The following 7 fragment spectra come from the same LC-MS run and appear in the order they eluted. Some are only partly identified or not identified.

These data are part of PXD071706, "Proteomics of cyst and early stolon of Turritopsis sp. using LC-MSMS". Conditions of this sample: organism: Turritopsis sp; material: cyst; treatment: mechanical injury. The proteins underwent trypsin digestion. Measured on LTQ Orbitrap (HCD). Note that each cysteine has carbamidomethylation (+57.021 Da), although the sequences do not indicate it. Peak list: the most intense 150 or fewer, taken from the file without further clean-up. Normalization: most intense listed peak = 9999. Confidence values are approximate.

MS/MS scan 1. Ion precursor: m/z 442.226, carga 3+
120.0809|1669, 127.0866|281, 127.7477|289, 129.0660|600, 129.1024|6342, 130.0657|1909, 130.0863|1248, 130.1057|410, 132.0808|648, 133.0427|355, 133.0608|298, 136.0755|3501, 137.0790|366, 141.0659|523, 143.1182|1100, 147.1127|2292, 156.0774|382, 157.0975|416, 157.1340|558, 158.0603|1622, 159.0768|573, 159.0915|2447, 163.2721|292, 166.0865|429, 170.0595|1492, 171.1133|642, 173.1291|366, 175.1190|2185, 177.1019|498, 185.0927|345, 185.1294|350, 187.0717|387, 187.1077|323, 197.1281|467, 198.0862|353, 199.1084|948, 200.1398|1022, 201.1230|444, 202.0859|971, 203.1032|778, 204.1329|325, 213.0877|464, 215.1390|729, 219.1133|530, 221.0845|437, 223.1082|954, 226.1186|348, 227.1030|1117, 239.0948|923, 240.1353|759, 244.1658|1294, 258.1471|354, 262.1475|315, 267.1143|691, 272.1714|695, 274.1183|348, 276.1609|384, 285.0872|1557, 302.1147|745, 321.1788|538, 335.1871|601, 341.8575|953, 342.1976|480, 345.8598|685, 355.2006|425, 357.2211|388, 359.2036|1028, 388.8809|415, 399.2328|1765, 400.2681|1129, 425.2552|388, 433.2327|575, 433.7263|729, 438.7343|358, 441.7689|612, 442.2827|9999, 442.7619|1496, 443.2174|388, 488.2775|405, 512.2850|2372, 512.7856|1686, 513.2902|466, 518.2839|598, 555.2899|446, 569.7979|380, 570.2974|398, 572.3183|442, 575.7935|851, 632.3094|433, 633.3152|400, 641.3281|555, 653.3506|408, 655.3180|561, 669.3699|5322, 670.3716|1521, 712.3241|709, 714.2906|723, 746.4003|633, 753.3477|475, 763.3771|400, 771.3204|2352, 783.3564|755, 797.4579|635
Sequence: WN(deam)PEKPGDKPR
Match probability: 99%
Theoretical neutral mass: 1323.6571 Da
Bonds covered: 9 of 10
Labelled peaks: imm. W = 159.0915; y1 = 175.1190; y4++ = 258.1471; y2 = 272.1714; a2 = 274.1183; b2-NH3 = 285.0872; b2 = 302.1147; y6++ = 335.1871; y9+++ = 341.8575; int PEK = 355.2006; y7++ = 399.2328; y3 = 400.2681; y9++ = 512.2850; y9++ iso1 = 512.7856; y9++ iso2 = 513.2902; y5-NH3 = 555.2899; y10++ = 569.7979; y10++ iso1 = 570.2974; y5 = 572.3183; y6 = 669.3699; y6 iso1 = 670.3716; b6 = 753.3477; y7 = 797.4579

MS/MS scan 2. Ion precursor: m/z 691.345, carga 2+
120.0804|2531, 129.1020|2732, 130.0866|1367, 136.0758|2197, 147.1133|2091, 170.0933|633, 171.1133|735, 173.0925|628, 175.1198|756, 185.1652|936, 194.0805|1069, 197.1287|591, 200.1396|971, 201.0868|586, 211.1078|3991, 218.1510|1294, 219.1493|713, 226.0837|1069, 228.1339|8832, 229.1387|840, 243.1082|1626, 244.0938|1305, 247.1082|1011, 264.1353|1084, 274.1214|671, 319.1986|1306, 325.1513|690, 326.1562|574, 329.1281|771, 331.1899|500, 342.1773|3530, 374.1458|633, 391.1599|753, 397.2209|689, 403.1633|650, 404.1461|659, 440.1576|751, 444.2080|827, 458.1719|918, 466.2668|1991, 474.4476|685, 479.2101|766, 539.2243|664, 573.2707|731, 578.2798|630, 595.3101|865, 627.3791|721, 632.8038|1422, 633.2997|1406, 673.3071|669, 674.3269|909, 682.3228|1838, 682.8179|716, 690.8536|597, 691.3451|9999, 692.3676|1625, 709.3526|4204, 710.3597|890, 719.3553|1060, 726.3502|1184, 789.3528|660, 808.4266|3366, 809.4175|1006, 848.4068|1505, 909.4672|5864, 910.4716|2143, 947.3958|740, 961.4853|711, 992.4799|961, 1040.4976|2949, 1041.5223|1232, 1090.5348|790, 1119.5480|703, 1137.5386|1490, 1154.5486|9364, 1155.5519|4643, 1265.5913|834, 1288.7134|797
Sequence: INNM(ox)IQGYE(me)AAK
Match probability: 40%
Could also be: VQNM(ox)ALYADVGGK [20%]
Labelled peaks under the best match: y1-H2O = 129.1020; y1-NH3 = 130.0866; imm. Y = 136.0758; y1 = 147.1133; a2 = 200.1396; b2-NH3 = 211.1078; y2 = 218.1510; b2 = 228.1339; b2 iso1 = 229.1387; b3-NH3 = 325.1513; b3 = 342.1773; y5-NH3 = 578.2798; y5 = 595.3101; precursor++ = 691.3451; y9 = 1040.4976; y10-NH3 = 1137.5386; y10 = 1154.5486; y10 iso1 = 1155.5519

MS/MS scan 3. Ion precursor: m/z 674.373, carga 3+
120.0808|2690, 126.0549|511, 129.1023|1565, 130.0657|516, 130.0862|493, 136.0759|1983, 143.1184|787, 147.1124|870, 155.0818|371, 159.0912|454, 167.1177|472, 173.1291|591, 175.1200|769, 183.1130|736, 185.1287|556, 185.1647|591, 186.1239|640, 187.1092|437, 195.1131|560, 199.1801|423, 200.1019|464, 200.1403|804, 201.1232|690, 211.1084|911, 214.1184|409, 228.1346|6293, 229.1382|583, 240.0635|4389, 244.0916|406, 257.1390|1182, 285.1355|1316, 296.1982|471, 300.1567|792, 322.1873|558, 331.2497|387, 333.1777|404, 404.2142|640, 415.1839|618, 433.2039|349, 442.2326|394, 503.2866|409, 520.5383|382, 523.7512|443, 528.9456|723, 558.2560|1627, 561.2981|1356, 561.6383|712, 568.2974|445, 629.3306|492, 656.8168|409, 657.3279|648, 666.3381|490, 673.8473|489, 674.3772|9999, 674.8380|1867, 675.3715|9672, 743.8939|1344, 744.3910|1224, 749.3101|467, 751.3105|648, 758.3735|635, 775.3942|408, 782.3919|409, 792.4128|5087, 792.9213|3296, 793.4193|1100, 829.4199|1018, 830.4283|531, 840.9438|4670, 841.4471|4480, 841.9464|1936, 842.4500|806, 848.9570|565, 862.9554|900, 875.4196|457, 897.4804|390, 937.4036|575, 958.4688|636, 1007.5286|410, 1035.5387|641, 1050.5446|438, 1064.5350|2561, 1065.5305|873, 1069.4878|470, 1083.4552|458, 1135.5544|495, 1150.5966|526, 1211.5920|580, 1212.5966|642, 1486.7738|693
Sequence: none found

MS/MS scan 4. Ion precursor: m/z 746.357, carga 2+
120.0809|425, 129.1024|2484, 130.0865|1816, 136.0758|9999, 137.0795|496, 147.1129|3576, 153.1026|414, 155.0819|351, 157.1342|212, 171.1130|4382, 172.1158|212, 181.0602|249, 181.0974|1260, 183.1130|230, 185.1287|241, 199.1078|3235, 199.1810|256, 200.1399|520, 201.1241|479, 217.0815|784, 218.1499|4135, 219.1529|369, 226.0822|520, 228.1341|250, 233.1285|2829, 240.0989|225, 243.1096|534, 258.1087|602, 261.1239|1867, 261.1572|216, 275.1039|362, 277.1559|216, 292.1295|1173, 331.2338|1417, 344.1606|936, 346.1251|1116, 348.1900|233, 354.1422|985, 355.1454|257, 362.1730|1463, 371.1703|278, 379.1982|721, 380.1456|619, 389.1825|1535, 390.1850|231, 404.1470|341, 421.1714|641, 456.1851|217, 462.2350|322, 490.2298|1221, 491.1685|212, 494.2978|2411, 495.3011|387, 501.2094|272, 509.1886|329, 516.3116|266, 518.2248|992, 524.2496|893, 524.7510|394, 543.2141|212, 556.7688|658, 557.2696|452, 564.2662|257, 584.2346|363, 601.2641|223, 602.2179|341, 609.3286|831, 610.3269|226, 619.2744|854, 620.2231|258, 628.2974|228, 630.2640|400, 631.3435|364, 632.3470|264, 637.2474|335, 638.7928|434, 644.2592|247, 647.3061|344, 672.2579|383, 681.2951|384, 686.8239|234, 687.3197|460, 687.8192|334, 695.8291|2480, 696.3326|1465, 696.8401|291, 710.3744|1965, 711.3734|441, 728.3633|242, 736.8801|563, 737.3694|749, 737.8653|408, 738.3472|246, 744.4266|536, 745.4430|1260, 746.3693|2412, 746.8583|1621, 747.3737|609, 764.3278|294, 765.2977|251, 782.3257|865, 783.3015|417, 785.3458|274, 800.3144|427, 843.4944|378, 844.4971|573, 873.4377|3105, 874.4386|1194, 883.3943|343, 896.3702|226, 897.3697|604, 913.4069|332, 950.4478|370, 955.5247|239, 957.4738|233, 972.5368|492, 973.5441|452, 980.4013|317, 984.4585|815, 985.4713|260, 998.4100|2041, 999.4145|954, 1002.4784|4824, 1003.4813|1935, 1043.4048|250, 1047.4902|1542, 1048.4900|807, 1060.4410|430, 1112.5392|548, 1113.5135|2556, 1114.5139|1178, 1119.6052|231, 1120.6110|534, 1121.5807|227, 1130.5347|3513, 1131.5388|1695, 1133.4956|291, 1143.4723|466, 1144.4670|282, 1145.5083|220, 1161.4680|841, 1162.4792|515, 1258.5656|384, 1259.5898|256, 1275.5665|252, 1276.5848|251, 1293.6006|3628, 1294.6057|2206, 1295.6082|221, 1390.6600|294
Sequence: unassigned

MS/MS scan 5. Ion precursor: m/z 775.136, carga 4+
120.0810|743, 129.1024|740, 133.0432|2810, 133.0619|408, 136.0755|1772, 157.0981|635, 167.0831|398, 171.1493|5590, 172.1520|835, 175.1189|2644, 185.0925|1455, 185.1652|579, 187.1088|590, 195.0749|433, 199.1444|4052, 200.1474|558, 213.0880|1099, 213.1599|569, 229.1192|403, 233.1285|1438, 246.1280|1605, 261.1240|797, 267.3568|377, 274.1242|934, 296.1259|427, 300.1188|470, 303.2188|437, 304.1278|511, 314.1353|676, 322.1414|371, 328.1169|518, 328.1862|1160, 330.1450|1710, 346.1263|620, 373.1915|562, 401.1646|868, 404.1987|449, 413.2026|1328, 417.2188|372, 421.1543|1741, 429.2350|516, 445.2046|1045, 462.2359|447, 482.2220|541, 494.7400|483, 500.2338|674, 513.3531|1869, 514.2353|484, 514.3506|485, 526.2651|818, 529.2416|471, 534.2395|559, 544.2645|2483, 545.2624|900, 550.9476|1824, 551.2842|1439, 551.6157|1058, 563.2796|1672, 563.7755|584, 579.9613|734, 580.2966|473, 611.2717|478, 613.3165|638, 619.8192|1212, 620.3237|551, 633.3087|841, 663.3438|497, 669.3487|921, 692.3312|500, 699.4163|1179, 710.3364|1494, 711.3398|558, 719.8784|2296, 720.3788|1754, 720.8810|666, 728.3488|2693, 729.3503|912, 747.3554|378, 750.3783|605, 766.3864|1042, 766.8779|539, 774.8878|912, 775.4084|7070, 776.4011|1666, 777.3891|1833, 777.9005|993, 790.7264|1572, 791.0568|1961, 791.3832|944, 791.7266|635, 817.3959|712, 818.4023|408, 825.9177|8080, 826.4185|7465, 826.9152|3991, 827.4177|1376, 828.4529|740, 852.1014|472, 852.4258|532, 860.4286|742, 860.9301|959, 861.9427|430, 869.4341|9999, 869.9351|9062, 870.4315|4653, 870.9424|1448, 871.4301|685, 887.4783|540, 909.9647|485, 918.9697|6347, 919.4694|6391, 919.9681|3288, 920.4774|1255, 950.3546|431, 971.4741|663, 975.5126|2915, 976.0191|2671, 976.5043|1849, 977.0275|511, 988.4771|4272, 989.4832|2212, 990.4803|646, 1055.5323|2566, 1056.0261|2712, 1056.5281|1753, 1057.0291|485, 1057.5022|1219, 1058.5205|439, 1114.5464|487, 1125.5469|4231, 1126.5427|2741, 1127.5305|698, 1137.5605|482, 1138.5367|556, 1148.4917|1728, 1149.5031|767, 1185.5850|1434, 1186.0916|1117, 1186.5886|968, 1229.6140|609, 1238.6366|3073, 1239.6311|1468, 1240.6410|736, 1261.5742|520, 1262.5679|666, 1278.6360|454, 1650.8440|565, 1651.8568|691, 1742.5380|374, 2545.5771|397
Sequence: unknown

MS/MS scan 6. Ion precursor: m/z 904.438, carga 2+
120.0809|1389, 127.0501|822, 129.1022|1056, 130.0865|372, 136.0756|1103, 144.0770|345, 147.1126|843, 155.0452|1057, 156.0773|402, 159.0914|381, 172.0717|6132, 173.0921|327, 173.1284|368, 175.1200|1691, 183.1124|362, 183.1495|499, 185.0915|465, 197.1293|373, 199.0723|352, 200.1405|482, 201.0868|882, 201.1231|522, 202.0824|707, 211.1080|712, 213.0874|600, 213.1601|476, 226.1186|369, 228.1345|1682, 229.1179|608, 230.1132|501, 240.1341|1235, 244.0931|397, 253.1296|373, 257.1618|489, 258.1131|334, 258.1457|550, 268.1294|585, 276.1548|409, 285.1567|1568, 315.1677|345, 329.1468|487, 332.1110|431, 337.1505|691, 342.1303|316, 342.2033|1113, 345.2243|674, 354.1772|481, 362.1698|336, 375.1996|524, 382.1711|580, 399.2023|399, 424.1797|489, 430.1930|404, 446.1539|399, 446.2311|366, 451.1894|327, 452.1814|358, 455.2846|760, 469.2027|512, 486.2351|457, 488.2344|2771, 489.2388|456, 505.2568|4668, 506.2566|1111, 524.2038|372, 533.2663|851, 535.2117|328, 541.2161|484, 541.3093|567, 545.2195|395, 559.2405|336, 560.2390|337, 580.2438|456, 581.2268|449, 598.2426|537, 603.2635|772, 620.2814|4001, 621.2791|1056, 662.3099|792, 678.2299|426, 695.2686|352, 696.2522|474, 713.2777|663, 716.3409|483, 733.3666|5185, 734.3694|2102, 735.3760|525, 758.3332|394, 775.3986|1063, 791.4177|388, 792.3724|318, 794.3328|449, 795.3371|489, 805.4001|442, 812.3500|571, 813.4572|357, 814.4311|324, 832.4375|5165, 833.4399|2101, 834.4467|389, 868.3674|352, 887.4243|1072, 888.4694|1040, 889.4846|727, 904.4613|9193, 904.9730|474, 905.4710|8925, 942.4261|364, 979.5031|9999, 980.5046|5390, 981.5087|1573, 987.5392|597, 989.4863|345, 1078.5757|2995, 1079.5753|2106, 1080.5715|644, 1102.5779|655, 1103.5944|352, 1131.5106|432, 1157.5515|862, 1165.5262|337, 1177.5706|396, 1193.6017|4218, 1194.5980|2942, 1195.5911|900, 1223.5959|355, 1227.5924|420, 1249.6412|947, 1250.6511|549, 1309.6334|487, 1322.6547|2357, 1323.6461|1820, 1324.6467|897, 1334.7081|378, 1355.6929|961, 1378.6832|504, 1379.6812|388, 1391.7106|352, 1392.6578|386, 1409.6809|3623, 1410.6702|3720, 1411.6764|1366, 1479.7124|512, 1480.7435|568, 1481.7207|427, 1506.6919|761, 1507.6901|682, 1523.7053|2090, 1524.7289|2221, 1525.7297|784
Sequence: AEQTEFDVILESAGGNK
Match probability: 90%
Theoretical neutral mass: 1806.8636 Da
Bonds covered: 13 of 16
Cleavage: one end was not made by the enzyme
Labelled peaks: imm. F = 120.0809; y1-H2O = 129.1022; y1-NH3 = 130.0865; y1 = 147.1126; a2 = 173.0921; b2 = 201.0868; b3 = 329.1468; y4 = 375.1996; b4 = 430.1930; y5 = 446.2311; y6 = 533.2663; b5-H2O = 541.2161; b5 = 559.2405; y7 = 662.3099; y8 = 775.3986; y9 = 888.4694; y10 = 987.5392; y11 = 1102.5779; y12 = 1249.6412; y12 iso1 = 1250.6511; y13 = 1378.6832; y13 iso1 = 1379.6812; y14 = 1479.7124

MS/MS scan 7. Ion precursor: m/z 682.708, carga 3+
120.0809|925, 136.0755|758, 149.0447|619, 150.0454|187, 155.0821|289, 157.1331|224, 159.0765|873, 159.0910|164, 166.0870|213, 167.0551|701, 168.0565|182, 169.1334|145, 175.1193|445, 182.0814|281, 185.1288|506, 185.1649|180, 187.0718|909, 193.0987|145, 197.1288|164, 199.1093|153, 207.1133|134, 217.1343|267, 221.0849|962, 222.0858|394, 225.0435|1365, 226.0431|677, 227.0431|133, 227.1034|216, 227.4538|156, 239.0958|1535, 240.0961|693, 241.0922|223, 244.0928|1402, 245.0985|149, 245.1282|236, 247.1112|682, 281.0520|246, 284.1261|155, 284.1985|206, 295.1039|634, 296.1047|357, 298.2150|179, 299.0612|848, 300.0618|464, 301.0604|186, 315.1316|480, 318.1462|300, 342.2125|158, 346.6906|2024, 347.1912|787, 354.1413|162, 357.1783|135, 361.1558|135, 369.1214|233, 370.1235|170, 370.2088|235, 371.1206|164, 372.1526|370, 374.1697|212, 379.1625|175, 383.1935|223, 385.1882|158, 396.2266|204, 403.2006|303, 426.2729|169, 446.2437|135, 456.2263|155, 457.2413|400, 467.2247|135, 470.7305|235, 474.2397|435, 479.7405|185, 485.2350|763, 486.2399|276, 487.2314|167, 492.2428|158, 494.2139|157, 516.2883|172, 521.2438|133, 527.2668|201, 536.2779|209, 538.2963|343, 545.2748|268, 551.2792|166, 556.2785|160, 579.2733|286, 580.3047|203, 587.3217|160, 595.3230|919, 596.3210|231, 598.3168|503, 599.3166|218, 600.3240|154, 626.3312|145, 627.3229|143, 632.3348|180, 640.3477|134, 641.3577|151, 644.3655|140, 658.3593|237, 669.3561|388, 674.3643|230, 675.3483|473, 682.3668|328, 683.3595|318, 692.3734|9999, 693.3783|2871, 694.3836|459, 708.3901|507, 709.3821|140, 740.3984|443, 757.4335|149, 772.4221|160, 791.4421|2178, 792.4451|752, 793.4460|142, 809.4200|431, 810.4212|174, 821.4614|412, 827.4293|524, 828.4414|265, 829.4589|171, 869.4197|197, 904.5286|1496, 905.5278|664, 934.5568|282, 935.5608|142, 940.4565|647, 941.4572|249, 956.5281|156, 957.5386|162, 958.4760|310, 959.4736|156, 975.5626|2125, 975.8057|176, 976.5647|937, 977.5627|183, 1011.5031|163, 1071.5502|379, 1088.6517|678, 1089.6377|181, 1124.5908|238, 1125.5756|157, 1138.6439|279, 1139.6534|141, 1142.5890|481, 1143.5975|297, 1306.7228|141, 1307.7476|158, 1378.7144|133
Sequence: no confident match